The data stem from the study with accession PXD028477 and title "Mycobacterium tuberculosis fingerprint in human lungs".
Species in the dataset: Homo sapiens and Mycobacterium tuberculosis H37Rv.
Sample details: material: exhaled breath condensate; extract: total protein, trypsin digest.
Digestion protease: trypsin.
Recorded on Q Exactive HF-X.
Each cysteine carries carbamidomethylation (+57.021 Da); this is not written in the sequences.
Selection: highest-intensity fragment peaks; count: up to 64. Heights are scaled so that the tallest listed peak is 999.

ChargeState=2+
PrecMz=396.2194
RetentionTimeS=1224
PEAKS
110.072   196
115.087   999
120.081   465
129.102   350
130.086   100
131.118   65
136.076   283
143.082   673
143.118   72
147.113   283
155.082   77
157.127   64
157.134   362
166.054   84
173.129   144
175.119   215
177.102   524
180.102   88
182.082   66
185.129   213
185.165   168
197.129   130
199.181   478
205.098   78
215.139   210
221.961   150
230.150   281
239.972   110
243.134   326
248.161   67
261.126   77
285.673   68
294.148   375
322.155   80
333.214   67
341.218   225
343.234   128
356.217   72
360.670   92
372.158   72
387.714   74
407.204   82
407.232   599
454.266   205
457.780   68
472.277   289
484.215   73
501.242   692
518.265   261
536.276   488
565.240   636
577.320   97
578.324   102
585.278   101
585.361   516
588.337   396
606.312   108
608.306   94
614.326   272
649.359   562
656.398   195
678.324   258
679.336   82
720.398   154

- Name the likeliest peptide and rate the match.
  AALEIM(ox)K
Match probability: 0.95
Could also be: none close

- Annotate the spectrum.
  a2 115.09 | b2 143.08 | y3 407.23 | y5 649.36 | y5-CH4SO 585.36 | y4 536.28 | y2 294.15 | y1-H2O 129.10 | y4-CH4SO 472.28 | y1 147.11 | y2-CH4SO 230.15 | y4-H2O 518.27 | y6-CH4SO 656.40 | y6 720.40 | y3-CH4SO 343.23 | y1-NH3 130.09 | int LEI 356.22

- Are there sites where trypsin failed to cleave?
  No missed sites.

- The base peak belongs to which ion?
  m/z 115.087 is due to a2, that is, the first 2 residues (AA), charge 1+, minus CO.